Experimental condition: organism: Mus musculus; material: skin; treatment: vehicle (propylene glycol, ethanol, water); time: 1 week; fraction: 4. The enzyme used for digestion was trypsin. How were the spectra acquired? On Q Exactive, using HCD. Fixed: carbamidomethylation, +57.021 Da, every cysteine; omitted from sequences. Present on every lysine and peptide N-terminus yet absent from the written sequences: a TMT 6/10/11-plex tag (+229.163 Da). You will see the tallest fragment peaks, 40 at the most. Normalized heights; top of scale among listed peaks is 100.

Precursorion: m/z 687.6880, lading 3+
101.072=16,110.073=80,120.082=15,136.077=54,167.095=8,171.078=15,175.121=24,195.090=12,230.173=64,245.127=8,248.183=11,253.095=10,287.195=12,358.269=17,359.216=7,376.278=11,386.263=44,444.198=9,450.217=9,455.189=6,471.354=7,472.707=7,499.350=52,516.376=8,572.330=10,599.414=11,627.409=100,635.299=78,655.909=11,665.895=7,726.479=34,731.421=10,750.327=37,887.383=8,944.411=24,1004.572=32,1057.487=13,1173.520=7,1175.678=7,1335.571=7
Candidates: {"GVIQVYDLGHDGQGMSR": "firm, 99%"}
Mods: only the fixed ones | Calculated monoisotopic mass: 2060.0312 Da | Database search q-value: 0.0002 | Source protein: Nuclear pore complex protein Nup155 (Nup155, Q99P88) | Measured neutral mass: 2060.042 Da | Order not fixed by the main ion series: Y6-D7, G12-Q13, G14-S16
Peak assignments:
y1+ 175.121
y4+ 450.217
y6+ 635.299
y7+ 750.327
y8+ 887.383
y8++ 444.198
y9+ 944.411
y9++ 472.707
y10+ 1057.487
b1+ 287.195
b2+ 386.263
b3+ 499.350
b4+ 627.409
b5+ 726.479
b7+ 1004.572
y2-NH3+ 245.127
a2+ 358.269
a3+ 471.354
a4+ 599.414
internal GH-CO 167.095
internal GH 195.090
internal HD 253.095
imm. Q 101.072
imm. H 110.073
imm. Y 136.077
whole tag 230.173